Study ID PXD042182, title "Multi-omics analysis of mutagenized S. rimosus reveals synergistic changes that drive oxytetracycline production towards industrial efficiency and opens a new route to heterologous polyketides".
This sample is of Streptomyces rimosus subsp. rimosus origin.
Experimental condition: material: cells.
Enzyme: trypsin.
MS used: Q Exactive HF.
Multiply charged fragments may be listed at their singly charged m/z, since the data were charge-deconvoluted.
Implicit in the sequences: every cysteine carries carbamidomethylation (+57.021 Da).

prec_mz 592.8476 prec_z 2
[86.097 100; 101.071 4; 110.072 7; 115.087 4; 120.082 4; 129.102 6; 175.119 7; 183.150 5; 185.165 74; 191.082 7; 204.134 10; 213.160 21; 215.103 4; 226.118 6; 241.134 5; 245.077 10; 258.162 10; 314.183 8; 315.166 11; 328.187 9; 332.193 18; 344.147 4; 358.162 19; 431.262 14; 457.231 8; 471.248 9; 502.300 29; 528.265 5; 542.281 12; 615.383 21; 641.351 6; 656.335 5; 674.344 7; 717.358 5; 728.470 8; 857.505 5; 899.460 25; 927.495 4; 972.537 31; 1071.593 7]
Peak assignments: 86.10 (imm. L/I) | 101.07 (imm. Q) | 129.10 (y1-H2O) | 185.17 (a2) | 204.13 (y2) | 213.16 (b2) | 215.10 (internal VD) | 245.08 (internal DE) | 314.18 (y3-H2O) | 315.17 (y3-NH3) | 328.19 (b3) | 332.19 (y3) | 344.15 (internal VDE) | 358.16 (internal DEL) | 431.26 (y4) | 457.23 (b4) | 471.25 (internal DELI) | 502.30 (y5) | 615.38 (y6) | 728.47 (y7) | 857.51 (y8) | 972.54 (y9)
Candidates: {"IVDELIAVQGK": "99%"}
Formula: C53H93N13O17 | Explained intensity: 76% | Backbone bonds with an ion: 8 of 10 | Species: Streptomyces rimosus | Observed mass: 1183.681 Da